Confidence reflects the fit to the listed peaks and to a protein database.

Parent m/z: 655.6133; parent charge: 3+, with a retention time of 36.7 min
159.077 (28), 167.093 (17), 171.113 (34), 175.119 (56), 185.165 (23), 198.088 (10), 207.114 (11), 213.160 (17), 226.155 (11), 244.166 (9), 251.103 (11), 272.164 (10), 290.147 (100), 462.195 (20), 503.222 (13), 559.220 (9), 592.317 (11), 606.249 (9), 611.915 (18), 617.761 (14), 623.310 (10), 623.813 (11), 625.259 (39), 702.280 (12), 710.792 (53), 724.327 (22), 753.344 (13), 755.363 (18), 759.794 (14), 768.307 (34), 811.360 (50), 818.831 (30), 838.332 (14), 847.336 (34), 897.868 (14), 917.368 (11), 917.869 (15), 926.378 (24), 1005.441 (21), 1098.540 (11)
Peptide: LGTGTDGENDH[Carbamidomethyl]SVYGDDR
ID confidence: 0.90
Competing matches: none found
Formula: C78H117N25O35 | Matched intensity: 75% | Bond coverage: 14 of 17 | From protein: Hemolymph protein (Q05432) | Neutral mass: 1963.818 Da | Residues whose order the peaks leave open: G7-E8, N9-D10, G15-D16
Ions assigned: 175.12 = y1; 290.15 = y2; 462.20 = y4; 625.26 = y5; 724.33 = y6; 811.36 = y7; 1005.44 = y8; 503.22 = y8++; 617.76 = y10++; 710.79 = y12++; 768.31 = y13++; 818.83 = y14++; 847.34 = y15++; 897.87 = y16++; 926.38 = y17++; 171.11 = b2; 272.16 = b3; 702.28 = y12-NH3++; 759.79 = y13-NH3++; 917.37 = y17-H2O++; 917.87 = y17-NH3++; 244.17 = a3; 159.08 = int(GT)

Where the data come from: The sample derives from Bombyx mori. Recorded for this sample: material: whole animal; time: pupa, day 3 post-pupation; stage: pupa. Proteins were cut into peptides with trypsin. Instrument: Orbitrap Exploris 480, HCD.